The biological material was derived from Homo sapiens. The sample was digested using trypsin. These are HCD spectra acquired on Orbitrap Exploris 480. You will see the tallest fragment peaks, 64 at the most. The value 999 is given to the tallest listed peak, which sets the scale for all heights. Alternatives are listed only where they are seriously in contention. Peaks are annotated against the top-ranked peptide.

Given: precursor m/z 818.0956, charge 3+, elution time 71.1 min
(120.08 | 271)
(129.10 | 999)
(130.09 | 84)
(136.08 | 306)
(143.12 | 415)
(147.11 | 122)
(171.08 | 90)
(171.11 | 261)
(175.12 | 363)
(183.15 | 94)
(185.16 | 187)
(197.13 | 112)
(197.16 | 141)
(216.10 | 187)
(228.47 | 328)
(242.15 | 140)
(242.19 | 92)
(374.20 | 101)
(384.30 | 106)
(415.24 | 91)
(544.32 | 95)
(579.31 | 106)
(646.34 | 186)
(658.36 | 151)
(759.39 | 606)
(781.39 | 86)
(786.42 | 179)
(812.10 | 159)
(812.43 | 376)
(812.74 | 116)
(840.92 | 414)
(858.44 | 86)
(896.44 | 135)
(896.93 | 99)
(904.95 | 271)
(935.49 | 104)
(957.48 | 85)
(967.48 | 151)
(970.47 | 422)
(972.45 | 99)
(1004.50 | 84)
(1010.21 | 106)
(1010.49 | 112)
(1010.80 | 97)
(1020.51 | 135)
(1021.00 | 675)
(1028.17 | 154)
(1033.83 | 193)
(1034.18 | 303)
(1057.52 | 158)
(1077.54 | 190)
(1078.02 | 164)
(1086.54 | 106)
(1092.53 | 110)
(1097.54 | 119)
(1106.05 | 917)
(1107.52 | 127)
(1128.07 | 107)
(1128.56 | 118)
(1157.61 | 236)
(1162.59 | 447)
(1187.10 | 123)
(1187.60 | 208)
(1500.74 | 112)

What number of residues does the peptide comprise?
It contains 21 residues.

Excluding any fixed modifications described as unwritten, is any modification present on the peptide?
None.

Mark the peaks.
y1 (175.12); y7^2 (415.24); y11^2 (646.34); y13^2 (759.39); y14^2 (840.92); y15^2 (904.95); y16^2 (970.47); y17^2 (1021.00); y18^2 (1077.54); y19^2 (1106.05); y20^2 (1162.59); b2 (242.19); b8 (935.49); y13-NH3 (1500.74); y15-NH3^2 (896.44); y19-NH3^2 (1097.54); parent-H2O^3 (812.10); parent-NH3^3 (812.43); internal LG-CO (143.12); internal LG (171.11); Imm-Y (136.08)

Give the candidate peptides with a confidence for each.
1) KLGLTMQYPEGYLEALANRER (prob. 0.99)

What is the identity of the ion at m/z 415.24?
m/z 415.24 = y7^2; the last 7 residues (ALANRER), charge 2+.